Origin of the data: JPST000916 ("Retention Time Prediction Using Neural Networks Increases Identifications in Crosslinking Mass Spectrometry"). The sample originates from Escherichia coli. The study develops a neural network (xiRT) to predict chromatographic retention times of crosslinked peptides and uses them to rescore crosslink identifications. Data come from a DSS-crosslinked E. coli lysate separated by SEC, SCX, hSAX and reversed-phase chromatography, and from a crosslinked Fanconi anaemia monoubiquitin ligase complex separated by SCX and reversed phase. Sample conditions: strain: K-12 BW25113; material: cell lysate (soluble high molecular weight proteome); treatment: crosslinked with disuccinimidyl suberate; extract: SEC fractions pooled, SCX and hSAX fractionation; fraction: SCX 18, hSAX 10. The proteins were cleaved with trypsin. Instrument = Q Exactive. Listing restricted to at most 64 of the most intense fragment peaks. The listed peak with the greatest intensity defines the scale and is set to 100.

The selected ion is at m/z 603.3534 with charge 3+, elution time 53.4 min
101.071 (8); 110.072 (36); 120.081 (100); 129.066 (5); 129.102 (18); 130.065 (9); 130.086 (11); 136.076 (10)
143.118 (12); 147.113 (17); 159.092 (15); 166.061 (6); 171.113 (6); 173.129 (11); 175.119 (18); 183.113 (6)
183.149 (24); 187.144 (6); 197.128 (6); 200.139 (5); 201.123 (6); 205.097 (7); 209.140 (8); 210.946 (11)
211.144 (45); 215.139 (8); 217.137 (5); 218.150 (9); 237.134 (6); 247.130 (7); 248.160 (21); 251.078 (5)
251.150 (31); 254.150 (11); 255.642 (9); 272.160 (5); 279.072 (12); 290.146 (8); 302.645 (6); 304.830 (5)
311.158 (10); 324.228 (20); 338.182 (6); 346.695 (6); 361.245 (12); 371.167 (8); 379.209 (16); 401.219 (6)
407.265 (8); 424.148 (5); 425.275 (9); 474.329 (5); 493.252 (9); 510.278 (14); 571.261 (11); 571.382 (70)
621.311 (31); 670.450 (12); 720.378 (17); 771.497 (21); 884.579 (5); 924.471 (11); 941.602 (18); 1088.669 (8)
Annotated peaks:
m/z 120.081: immonium F
m/z 571.382: y5
m/z 211.144: PL internal
m/z 110.072: immonium H
m/z 621.311: b5
m/z 251.150: b2
m/z 183.149: PL-CO internal
m/z 248.160: y2
m/z 771.497: y7
m/z 324.228: PLI internal
m/z 941.602: y9
m/z 129.102: y1-H2O
m/z 147.113: y1
m/z 720.378: b6
m/z 379.209: b3
m/z 510.278: b9-H2O 2+
m/z 670.450: y6
m/z 143.118: GL-CO internal
m/z 361.245: y3
m/z 173.129: TV-CO internal
m/z 130.086: y1-NH3
m/z 254.150: GLT-H2O internal
m/z 924.471: b8
m/z 311.158: b5 2+
m/z 493.252: b4
m/z 425.275: PLIT internal
m/z 371.167: QNQ internal
m/z 101.071: immonium Q
m/z 1088.669: y10
m/z 215.139: LT internal
m/z 247.130: b4 2+
m/z 205.097: FG internal
m/z 201.123: TV internal
m/z 183.113: TV-H2O internal
m/z 197.128: VP internal
m/z 302.645: b5-NH3 2+
m/z 187.144: LT-CO internal
m/z 171.113: GL internal
m/z 272.160: GLT internal
m/z 884.579: y8
m/z 474.329: y4
First choice: LHQNQVFGLTVPLITK
Assignment confidence: confident, 99%
Modifications: none | Chemical formula: C84H138N22O22 | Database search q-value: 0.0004 | Protein match: Tyrosine--tRNA ligase (tyrS, P0AGK0) | Order not shown by the fragments: L1-H2